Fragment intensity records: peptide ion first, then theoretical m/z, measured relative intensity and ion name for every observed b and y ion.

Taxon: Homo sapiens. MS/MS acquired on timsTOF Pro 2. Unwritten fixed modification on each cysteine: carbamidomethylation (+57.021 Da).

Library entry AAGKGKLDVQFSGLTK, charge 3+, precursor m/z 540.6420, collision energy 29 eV
248.160 39 y2
326.687 48 y6++
328.198 24 b4
361.245 40 y3
371.216 44 b8++
385.219 42 b5
418.266 33 y4
420.751 40 b9++
440.250 5 y8++
484.780 27 b10++
505.298 66 y5
513.314 24 b6
558.314 32 b11++
618.353 31 y11++
626.398 26 b7
630.341 42 b13++
646.864 54 y12++
652.366 65 y6
686.883 100 b14++
710.912 38 y13++
739.422 50 y14++
741.425 29 b8
774.941 46 y15++
780.425 42 y7
840.494 21 b9
879.493 32 y8
968.552 17 b10
994.520 44 y9
1107.604 27 y10
1259.674 22 b13

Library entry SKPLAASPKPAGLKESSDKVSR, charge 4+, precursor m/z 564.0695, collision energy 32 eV
216.134 70 b2
262.151 88 y2
313.187 60 b3
361.219 44 y3
454.228 92 y8++
489.314 31 y4
518.275 81 y9++
553.322 20 b12++
568.345 69 b6
603.328 63 y11++
604.341 94 y5
638.846 62 y12++
655.377 40 b7
687.373 78 y13++
691.373 47 y6
751.420 56 y14++
778.405 40 y7
799.947 100 y15++
843.463 9 y16++
878.981 61 y17++
907.448 39 y8
914.500 54 y18++
971.042 74 y19++
1035.543 65 y9
1148.627 61 y10
1373.738 76 y13

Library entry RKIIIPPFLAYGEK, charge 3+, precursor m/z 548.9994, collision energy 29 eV
333.177 51 y3
462.745 93 y8++
483.318 57 b8++
511.271 72 y9++
511.371 70 b4
567.277 34 y5
624.456 100 b5
680.361 70 y6
827.430 38 y7
924.483 40 y8
1021.535 34 y9

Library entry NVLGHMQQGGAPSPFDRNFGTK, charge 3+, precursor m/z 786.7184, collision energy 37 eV
248.160 16 y2
305.182 30 y3
327.203 24 b3
384.224 5 b4
390.695 51 b7++
454.724 43 b8++
511.745 49 b10++
521.283 63 b5
541.275 56 y9++
547.264 38 b11++
566.293 34 y5
633.317 49 y11++
652.324 31 b6
697.347 63 y13++
722.394 40 y6
780.382 47 b7
789.887 60 y15++
818.880 100 b16++
853.916 55 y16++
919.436 66 y17++
984.490 29 y8
987.966 53 y18++
1016.476 17 y19++
1022.484 14 b10
1055.997 48 b20++
1073.018 38 y20++
1081.542 26 y9
1093.521 50 b11
1106.521 51 b21++
1168.575 34 y10
1190.573 38 b12
1265.627 36 y11
1636.754 29 b16

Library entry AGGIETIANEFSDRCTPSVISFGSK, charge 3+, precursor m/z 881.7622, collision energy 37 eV
186.087 76 b3
299.171 41 b4
428.214 69 b5
461.256 90 y9++
525.267 40 y5
529.262 56 b6
638.351 71 y6
642.346 94 b7
669.845 65 y12++
713.383 51 b8
770.875 73 y14++
811.367 71 b15++
827.426 28 b9
861.891 56 b16++
921.504 39 y9
956.468 37 b10
965.952 31 y17++
1001.470 100 y18++
1003.468 29 b19++
1022.552 7 y10
1058.012 60 y19++
1060.010 65 b20++
1103.526 60 b21++
1108.536 90 y20++
1173.057 88 y21++
1177.060 34 b22++
1182.582 18 y11
1205.571 57 b23++
1258.110 79 y23++
1286.621 45 y24++